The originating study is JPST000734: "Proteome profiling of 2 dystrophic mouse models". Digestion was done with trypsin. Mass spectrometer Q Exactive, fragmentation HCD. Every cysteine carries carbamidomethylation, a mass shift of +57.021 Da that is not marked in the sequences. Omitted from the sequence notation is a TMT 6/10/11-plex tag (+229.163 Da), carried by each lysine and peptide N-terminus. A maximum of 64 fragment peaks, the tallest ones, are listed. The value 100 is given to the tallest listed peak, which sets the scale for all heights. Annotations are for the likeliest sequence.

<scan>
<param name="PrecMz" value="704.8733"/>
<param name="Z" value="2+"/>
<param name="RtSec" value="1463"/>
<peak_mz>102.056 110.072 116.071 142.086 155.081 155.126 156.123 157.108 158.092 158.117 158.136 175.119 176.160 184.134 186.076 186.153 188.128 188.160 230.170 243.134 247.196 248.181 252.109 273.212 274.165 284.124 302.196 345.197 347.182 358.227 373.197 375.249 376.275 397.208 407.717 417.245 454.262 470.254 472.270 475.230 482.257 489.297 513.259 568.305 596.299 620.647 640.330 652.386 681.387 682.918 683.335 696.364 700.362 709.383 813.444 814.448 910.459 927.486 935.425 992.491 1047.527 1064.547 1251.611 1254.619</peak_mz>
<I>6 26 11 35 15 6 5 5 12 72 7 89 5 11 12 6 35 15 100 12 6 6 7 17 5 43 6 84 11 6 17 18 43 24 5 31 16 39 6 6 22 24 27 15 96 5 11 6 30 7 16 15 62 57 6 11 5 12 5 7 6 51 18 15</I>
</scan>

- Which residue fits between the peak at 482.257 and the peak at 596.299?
  The gap equals 114.042 and corresponds to asparagine (N), which has a residue mass of 114.043.

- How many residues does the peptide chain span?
  10 residues.

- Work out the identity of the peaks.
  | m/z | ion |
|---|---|
| 175.12 | y1 +R |
| 417.25 | y3 +LE |
| 700.36 | y6 +PGE |
| 813.44 | y7 +I |
| 927.49 | y8 +N |
| 1064.55 | y9 +H |
| 345.20 | b1 +D |
| 482.26 | b2 +H |
| 596.30 | b3 +N |
| 709.38 | b4 +I |
| 992.49 | b7 +PGE |
| 157.11 | y1-H2O |
| 158.09 | y1-NH3 |
| 683.34 | y6-NH3 |
| 910.46 | y8-NH3 |
| 1047.53 | y9-NH3 |
| 454.26 | a2 |
| 568.31 | a3 |
| 681.39 | a4 |
| 696.36 | prec-NH3++ |
| 155.08 | int. PG |
| 243.13 | int. EL |
| 252.11 | int. HN |
| 284.12 | int. PGE |
| 397.21 | int. IPGE |
| 102.06 | imm E |
| 110.07 | imm H |
| 230.17 | tag ion |

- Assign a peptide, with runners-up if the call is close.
  DHNIPGELER
Confidence: 99%